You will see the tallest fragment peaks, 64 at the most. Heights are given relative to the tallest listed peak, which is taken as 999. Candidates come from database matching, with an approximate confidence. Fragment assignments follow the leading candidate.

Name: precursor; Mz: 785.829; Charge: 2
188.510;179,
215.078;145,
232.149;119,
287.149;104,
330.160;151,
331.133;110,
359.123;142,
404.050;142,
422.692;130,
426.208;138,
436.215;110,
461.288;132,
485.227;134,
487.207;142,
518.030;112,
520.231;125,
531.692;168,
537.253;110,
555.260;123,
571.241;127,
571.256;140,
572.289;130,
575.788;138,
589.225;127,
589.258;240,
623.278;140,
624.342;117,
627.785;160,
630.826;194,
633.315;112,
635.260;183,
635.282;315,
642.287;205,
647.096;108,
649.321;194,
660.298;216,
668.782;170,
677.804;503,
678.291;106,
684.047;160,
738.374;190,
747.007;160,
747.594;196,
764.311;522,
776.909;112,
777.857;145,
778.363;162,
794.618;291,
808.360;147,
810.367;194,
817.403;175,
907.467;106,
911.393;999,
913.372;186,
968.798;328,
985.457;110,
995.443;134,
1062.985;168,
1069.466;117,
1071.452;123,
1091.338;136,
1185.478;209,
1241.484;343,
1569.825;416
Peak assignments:
520.231 y4
635.260 y5 +D
764.311 y6 +E
1241.484 y11
330.160 b3 +SEL
589.258 b6 +GDS
668.782 y12-H2O²⁺
571.241 b6-H2O
Suggested sequence: SELGDSAFEDQC[Carbamidomethyl]GR
Posterior probability: 55%
Neutral mass: 1569.643 Da

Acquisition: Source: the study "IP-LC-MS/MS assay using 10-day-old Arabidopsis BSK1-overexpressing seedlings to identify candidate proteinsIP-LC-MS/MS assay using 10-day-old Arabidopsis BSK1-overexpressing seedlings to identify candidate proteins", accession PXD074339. The sample originates from Arabidopsis thaliana. Recorded for this sample: material: seedlings; time: 10 days; extract: anti-GFP immunoprecipitation. Proteolytic enzyme: trypsin. MS2 spectra: CID, acquired on timsTOF Pro.